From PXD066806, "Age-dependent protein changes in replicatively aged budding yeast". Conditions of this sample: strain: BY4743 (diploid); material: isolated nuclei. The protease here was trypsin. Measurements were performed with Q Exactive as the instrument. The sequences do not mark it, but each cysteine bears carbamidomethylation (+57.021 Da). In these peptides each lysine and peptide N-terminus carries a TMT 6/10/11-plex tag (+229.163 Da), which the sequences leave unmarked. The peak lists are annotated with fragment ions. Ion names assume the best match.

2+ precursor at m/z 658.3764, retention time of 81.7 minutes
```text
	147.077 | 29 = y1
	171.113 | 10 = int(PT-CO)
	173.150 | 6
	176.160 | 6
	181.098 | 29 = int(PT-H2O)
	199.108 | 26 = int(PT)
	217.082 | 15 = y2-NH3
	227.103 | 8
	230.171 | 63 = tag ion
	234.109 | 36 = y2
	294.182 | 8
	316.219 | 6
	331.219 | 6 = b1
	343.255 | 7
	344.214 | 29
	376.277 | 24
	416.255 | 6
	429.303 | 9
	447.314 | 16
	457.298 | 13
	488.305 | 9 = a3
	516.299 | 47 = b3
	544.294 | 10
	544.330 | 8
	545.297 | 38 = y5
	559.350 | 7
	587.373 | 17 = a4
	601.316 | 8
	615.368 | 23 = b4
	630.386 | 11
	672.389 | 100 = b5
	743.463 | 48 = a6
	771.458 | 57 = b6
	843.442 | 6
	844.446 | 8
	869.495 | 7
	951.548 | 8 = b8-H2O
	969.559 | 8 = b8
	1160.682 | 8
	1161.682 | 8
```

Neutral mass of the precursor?
1314.738 Da. Working: subtract the proton mass 1.00728 from the m/z, then multiply by 2.

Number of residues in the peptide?
It has 11 residues.

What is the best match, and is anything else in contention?
- TGQVGVPTISQ | firm

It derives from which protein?
Non-classical export protein 2 (NCE102, Q12207), residues 162 to 172.